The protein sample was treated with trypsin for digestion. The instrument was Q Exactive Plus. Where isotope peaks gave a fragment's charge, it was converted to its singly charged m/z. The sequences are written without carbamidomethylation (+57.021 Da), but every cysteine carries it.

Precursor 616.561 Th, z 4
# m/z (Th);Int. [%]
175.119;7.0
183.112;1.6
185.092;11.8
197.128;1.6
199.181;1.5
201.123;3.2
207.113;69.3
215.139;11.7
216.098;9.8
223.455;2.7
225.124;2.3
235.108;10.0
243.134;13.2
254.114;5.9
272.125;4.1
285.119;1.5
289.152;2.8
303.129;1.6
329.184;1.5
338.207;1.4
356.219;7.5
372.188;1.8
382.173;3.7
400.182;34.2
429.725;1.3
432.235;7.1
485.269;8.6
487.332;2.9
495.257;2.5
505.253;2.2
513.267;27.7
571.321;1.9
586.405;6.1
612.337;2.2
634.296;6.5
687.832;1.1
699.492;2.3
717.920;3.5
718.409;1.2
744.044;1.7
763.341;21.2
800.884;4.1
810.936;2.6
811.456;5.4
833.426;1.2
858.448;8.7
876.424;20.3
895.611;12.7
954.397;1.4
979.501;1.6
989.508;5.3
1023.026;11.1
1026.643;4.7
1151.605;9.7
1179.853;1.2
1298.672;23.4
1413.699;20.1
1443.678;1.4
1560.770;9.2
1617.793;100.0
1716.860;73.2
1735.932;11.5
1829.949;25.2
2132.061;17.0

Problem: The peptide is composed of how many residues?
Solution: It contains 21 residues.

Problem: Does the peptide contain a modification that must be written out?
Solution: No modifications to list.

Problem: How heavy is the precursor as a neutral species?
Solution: 2462.215 Da, found by subtracting 1.00728 from the m/z and multiplying the difference by 4.

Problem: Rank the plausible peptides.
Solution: AYPSSQIVGFDFHRPSIEWAR, almost certain

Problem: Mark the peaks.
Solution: 175.119 [y1] | 183.112 [internal SI-H2O] | 185.092 [internal PS] | 201.123 [internal SI] | 207.113 [a2] | 215.139 [internal IE-CO] | 216.098 [internal SQ] | 225.124 [internal IE-H2O] | 235.108 [b2] | 243.134 [internal IE] | 254.114 [internal PSS-H2O] | 272.125 [internal PSS] | 285.119 [internal SSQ-H2O] | 303.129 [internal SSQ] | 329.184 [internal SQI] | 400.182 [internal PSSQ] | 429.725 [y7 2+] | 432.235 [y3] | 513.267 [internal PSSQI] | 612.337 [internal PSSQIV] | 800.884 [y13-NH3 2+] | 858.448 [y7] | 979.501 [y16 2+] | 1023.026 [y17 2+] | 1151.605 [y9] | 1298.672 [y10] | 1413.699 [y11] | 1560.770 [y12] | 1617.793 [y13] | 1716.860 [y14] | 1829.949 [y15] | 2132.061 [y18]